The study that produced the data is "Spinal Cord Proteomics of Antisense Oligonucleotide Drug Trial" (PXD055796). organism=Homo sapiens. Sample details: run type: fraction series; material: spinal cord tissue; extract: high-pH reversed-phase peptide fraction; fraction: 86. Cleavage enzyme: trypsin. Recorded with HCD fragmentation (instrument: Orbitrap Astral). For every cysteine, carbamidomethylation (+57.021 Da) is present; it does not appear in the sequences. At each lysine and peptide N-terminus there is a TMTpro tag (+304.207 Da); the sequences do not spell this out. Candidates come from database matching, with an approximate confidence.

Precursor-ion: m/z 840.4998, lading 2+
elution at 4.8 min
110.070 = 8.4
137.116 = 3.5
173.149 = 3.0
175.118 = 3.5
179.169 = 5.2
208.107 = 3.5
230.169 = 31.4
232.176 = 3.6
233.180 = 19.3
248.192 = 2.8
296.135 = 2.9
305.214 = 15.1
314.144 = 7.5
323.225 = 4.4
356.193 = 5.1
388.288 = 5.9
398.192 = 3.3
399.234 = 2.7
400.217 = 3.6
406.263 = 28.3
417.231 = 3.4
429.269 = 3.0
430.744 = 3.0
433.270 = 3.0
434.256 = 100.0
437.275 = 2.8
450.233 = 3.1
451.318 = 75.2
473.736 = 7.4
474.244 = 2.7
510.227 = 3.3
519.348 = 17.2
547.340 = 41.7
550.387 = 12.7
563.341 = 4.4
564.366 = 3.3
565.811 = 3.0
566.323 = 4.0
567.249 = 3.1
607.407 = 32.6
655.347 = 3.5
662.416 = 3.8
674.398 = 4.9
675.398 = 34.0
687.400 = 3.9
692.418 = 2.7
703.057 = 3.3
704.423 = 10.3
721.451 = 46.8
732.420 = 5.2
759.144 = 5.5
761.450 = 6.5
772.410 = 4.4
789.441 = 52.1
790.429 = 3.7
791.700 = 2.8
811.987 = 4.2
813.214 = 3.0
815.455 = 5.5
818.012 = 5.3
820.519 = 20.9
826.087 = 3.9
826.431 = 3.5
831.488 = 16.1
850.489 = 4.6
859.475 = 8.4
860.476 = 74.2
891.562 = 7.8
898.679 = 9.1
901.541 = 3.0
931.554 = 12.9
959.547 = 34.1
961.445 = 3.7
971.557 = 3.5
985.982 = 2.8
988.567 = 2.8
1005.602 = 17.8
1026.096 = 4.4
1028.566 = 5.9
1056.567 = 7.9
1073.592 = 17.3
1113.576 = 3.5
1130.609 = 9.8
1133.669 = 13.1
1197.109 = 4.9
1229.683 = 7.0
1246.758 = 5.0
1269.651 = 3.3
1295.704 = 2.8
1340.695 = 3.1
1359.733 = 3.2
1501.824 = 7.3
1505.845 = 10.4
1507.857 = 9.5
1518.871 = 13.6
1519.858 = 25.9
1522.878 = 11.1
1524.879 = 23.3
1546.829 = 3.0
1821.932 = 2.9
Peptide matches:
1. EIQNAVNGVK, firm
Theoretical neutral mass: 1678.9863 Da; Intensity explained: 65%; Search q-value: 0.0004; Measured neutral mass: 1678.985 Da; Residues whose order the peaks leave open: none
Ions assigned: 434.256 b1; 451.318 y1; 860.476 b5; 789.441 b4; 721.451 y4; 547.340 b2; 959.547 b6; 675.398 b3; 607.407 y3; 406.263 a1; 820.519 y5; 1005.602 y7; 1073.592 b7; 519.348 a2; 831.488 parent-H2O^2; 305.214 cleaved tag; 1133.669 y8; 931.554 a6; 550.387 y2; 704.423 y4-NH3; 1130.609 b8; 1056.567 b7-NH3; 891.562 y6; 314.144 int QNA; 1229.683 b9; 761.450 a4; 356.193 int IQN; 772.410 b4-NH3; 1113.576 b8-NH3; 988.567 y7-NH3